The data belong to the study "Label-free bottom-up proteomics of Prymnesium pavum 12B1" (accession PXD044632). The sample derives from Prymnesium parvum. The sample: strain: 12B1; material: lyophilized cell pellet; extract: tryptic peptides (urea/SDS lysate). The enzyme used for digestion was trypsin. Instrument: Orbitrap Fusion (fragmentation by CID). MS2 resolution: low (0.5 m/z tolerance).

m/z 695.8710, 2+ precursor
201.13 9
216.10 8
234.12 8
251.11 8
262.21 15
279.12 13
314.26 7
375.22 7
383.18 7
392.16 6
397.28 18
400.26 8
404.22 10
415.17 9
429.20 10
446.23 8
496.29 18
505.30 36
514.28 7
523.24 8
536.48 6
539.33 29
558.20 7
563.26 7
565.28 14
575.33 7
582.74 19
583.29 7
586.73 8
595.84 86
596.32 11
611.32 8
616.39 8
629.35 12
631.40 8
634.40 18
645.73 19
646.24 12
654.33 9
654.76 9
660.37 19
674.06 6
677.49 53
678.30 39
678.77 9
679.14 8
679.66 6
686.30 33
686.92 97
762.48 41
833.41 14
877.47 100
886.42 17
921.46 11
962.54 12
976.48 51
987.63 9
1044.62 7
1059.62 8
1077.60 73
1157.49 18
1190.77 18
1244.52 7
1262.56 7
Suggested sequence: AEITVDKETGLSK 99%
Modifications: none
Formula: C59H103N15O23
Monoisotopic mass: 1389.7351 Da
Mass error: -5.5 ppm
Matched intensity: 64%
Cleavages seen: 12 of 12
From protein: Uncharacterized protein (AB1Y20_019231, A0AB34JTI3)
Residues: 382-394
Protein's organism: Prymnesium parvum
Stretches of unproven order: none
Annotation: 234.12 is y2; 404.22 is y4; 505.30 is y5; 634.40 is y6; 762.48 is y7; 877.47 is y8; 976.48 is y9; 1077.60 is y10; 539.33 is y10(2+); 1190.77 is y11; 595.84 is y11(2+); 660.37 is y12(2+); 201.13 is b2; 314.26 is b3; 415.17 is b4; 514.28 is b5; 629.35 is b6; 886.42 is b8; 987.63 is b9; 1044.62 is b10; 1157.49 is b11; 1244.52 is b12; 216.10 is y2-H2O; 616.39 is y6-H2O; 1059.62 is y10-H2O; 397.28 is b4-H2O; 496.29 is b5-H2O; 611.32 is b6-H2O; 686.92 is precursor-H2O(2+)